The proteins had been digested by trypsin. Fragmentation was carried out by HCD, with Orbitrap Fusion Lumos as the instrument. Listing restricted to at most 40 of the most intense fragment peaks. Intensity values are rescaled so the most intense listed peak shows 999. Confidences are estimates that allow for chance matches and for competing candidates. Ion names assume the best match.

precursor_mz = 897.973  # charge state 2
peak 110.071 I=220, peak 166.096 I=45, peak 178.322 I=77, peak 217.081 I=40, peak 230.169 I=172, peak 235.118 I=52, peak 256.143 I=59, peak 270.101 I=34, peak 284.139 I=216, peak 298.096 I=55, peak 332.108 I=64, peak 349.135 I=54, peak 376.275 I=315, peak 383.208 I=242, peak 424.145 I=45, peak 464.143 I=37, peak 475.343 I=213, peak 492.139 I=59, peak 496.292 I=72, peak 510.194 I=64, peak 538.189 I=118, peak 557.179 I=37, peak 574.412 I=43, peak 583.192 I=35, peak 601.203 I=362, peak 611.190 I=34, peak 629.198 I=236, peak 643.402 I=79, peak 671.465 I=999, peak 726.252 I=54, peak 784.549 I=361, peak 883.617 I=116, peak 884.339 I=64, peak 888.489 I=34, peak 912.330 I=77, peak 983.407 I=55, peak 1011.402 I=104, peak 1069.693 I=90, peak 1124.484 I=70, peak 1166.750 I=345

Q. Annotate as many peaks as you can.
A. [(110.071, "immonium H"), (217.081, "b2"), (230.169, "cleaved tag"), (235.118, "internal HP"), (256.143, "internal PW-CO"), (270.101, "internal C[Carbamidomethyl]H-CO"), (284.139, "internal PW"), (298.096, "internal C[Carbamidomethyl]H"), (332.108, "b3"), (376.275, "y1"), (383.208, "internal PWV"), (464.143, "a4"), (475.343, "y2"), (492.139, "b4"), (496.292, "internal PWVL"), (574.412, "y3"), (601.203, "a5"), (611.190, "b5-H2O"), (629.198, "b5"), (671.465, "y4"), (726.252, "b6"), (784.549, "y5"), (883.617, "y6"), (884.339, "a7"), (912.330, "b7"), (983.407, "a8"), (1011.402, "b8"), (1069.693, "y7"), (1124.484, "b9"), (1166.750, "y8")]

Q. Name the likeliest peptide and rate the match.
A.
#1 TDDC[Carbamidomethyl]HPWVLPVVK[TMT6plex] [0.99]

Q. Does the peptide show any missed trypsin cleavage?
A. The peptide contains none.